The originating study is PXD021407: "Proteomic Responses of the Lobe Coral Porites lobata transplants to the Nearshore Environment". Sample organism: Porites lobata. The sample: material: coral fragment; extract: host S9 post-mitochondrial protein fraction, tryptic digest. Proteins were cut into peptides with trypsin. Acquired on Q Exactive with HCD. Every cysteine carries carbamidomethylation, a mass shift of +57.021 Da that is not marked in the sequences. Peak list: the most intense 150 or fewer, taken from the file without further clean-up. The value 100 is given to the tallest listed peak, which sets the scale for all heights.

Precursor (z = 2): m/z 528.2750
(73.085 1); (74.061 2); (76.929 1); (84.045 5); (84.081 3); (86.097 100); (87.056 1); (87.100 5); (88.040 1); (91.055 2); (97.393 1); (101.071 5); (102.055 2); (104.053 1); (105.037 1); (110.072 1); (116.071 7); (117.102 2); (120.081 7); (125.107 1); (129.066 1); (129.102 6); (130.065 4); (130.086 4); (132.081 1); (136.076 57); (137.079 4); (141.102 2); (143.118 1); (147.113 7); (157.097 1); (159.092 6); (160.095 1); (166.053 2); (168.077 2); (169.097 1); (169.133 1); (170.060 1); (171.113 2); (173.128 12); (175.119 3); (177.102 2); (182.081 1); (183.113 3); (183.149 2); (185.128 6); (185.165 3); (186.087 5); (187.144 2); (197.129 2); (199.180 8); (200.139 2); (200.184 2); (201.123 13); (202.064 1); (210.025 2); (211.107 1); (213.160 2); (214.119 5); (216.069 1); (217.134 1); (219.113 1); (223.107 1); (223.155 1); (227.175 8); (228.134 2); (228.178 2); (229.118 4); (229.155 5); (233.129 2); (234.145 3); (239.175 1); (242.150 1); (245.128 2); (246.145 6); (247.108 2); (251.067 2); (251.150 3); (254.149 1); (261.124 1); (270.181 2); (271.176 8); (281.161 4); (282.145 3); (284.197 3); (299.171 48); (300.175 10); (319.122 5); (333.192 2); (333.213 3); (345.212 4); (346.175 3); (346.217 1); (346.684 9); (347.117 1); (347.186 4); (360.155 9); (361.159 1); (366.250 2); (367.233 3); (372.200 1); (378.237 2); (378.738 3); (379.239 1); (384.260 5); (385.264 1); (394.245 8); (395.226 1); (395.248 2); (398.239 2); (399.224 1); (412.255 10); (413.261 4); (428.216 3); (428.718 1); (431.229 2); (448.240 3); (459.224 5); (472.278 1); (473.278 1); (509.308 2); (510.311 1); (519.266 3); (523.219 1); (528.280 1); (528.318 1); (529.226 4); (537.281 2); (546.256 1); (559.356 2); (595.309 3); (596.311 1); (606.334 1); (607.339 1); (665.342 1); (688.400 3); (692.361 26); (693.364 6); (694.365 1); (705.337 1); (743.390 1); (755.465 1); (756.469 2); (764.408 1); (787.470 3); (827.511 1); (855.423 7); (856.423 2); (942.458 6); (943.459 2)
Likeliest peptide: ISYPFDVSK (near certain)
Share of listed intensity explained: 52%
Bonds covered: 8 of 8
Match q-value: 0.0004
Protein match: Calponin-homology (CH) domain-containing protein (PLOB_00019241, A0ABN8RDG1)
Protein positions: 1026-1034
Order not shown by the fragments: none
Assigned peaks:
y1 +K	147.113
y2 +S	234.145
y3 +V	333.213
y4 +D	448.240
y5 +F	595.309
y6 +P	692.361
y6²⁺	346.684
y7 +Y	855.423
y7²⁺	428.216
y8 +S	942.458
b2 +IS	201.123
y1-H2O	129.102
y1-NH3	130.086
b2-H2O	183.113
b3-H2O	346.175
a2	173.128
p-H2O²⁺	519.266
internal-PF-CO	217.134
internal-YP-CO	233.129
internal-PF	245.128
internal-YP	261.124
internal-PFD	360.155
internal-PFDV	459.224
internal-YPFD	523.219
internal-PFDVS	546.256
immonium K-NH3	84.081
immonium L/I	86.097
immonium D	88.040
immonium F	120.081
immonium Y	136.076
immonium L/I iso1	87.100
immonium Y iso1	137.079
y6²⁺ iso1	347.186
internal-PFD iso1	361.159
y7²⁺ iso1	428.718
y5 iso1	596.311
y6 iso1	693.364
y6 iso2	694.365
y7 iso1	856.423
y8 iso1	943.459